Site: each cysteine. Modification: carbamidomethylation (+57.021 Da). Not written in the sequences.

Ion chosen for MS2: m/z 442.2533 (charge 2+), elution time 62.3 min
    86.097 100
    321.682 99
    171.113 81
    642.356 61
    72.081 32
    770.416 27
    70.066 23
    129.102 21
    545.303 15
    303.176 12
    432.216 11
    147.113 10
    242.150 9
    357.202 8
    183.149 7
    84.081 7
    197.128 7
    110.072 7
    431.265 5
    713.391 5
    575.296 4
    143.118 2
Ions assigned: imm. P = 70.066; imm. L/I = 86.097; a2 = 143.118; b2 = 171.113; b3 = 242.150; y2 = 303.176; y5 2+ = 321.682; y6 2+ = 357.202; y3 = 432.216; y4 = 545.303; y5 = 642.356; y6 = 713.391; y7 = 770.416
Peptide: LGAPLEQR
Estimated confidence: 0.99
Mods: none
Formula: C38H66N12O12
Calculated monoisotopic mass: 882.4923 Da
Mass error: -0.3 ppm
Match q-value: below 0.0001
Neutral mass: 882.492 Da

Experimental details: Species of origin: Pseudomonas putida KT2440. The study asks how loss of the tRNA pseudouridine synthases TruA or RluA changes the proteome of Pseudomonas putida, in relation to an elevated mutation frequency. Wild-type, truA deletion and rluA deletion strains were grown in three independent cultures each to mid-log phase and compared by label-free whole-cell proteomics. The sample: strain: PaW85 (KT2440 isogenic); material: whole cells; genotype: truA deletion; medium: M9 glucose + casamino acids; time: mid-log phase. The digestion used trypsin. Instrument | LTQ Orbitrap XL.